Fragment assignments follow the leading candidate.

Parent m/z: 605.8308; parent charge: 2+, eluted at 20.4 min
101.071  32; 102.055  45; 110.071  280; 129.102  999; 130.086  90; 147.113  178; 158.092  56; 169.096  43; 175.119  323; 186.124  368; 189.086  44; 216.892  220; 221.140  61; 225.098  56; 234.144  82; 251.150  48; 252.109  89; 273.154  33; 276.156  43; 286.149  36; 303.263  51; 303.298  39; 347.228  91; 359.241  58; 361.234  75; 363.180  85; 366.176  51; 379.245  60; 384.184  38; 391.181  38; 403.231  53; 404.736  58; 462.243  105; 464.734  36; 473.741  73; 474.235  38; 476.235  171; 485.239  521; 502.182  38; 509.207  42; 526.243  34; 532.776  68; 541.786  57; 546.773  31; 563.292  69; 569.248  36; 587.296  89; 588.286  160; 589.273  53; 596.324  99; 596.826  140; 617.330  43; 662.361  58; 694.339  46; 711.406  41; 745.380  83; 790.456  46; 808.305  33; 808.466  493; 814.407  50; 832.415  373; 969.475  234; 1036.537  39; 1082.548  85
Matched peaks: y1 +R 175.119 | y3 +AL 359.241 | y5 +EE 617.330 | y6 +Q 745.380 | y7 +S 832.415 | y8 +H 969.475 | y8++ 485.239 | y9 +I 1082.548 | y9++ 541.786 | b3 +KIH 379.245 | b9 1036.537 | y1-NH3 158.092 | y7-H2O 814.407 | y8-H2O++ 476.235 | y9-H2O++ 532.776 | b3-H2O 361.234 | precursor-H2O++ 596.826 | immonium Q 101.071 | immonium E 102.055 | immonium H 110.071
Best hit: KIHSQEEALR [99%]
Modified residues: none
Chemical formula: C51H87N17O17
Monoisotopic mass: 1209.6466 Da
Bonds covered: 7 of 9
Source protein: Pyridoxal kinase (PDXK, O00764)
Residues: 161-170
Precursor neutral mass: 1209.647 Da

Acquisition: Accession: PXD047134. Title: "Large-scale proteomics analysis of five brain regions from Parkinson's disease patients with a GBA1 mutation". The sample was taken from Homo sapiens. Recorded for this sample: material: brain tissue; clinical group: idiopathic Parkinson's disease. Digest: trypsin. Run on Q Exactive HF, fragmented with HCD.